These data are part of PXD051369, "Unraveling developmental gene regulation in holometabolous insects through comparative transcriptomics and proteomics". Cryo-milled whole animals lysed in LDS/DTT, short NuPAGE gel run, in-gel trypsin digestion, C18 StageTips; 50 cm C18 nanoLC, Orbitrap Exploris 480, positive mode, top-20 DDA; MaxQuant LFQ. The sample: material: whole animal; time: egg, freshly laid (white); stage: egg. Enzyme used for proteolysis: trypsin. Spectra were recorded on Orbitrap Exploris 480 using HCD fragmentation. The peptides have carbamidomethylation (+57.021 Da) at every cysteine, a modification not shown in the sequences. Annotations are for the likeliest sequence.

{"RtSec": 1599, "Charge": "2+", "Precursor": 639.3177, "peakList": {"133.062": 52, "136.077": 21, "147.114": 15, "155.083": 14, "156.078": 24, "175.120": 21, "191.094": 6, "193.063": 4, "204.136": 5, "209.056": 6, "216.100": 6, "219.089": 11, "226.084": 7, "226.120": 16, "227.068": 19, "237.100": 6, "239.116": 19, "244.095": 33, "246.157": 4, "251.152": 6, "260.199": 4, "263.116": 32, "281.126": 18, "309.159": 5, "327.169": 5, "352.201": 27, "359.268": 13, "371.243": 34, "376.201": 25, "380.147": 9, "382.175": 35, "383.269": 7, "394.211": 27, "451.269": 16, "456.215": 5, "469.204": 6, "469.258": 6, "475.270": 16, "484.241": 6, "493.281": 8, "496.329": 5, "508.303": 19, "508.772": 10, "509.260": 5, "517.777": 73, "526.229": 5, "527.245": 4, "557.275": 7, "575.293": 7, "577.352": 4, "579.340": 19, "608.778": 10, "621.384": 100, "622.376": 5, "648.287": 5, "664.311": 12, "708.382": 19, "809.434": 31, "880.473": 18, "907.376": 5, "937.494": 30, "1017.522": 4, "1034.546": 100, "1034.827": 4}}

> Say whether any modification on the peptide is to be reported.
No, there is none to report.

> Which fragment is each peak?
y1 +R: 175.120
y3 +PV: 371.243
y4 +H: 508.303
y5 +A: 579.340
y6 +E: 708.382
y7 +T: 809.434
y8 +A: 880.473
y9 +G: 937.494
y10 +P: 1034.546
y10++: 517.777
b2 +DQ: 244.095
b5 +PGA: 469.204
y10-NH3: 1017.522
y10-H2O++: 508.772
y10-NH3++: 509.260
b2-H2O: 226.084
b2-NH3: 227.068
a2: 216.100
internal-PG: 155.083
internal-QP: 226.120
internal-PGAT: 327.169
internal-PGATE: 456.215

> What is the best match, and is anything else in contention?
DQPGATEAHPVR [high, 99%]

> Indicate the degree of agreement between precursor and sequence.
Calculated m/z 639.3153 implies an error of +3.8 ppm.